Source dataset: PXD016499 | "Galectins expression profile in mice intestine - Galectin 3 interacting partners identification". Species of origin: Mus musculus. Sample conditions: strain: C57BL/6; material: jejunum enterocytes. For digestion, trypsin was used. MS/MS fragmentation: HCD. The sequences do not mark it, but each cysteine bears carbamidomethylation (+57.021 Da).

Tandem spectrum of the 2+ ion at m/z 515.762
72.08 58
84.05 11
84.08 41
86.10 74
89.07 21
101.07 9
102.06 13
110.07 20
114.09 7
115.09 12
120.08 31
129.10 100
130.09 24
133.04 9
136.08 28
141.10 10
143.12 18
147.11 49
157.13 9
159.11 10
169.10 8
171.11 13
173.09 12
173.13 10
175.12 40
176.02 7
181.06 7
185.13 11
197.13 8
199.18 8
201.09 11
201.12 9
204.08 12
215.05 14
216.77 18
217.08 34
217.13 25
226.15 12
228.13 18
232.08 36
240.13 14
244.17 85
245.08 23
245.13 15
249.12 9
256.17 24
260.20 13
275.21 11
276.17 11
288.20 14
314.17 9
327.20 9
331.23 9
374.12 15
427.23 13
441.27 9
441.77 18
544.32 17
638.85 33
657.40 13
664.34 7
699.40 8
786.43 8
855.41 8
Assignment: DEEIQQLR
How sure: near certain
Mods: none
Elemental formula: C42H71N13O17
Share of listed intensity explained: 21%
Observed mass: 1029.509 Da
Fragment annotation: 84.05 is imm E-18, 86.10 is imm L/I, 101.07 is imm Q, 102.06 is imm E, 175.12 is y1, 217.08 is a2, 245.08 is b2, 288.20 is y2, 374.12 is b3, 544.32 is y4, 657.40 is y5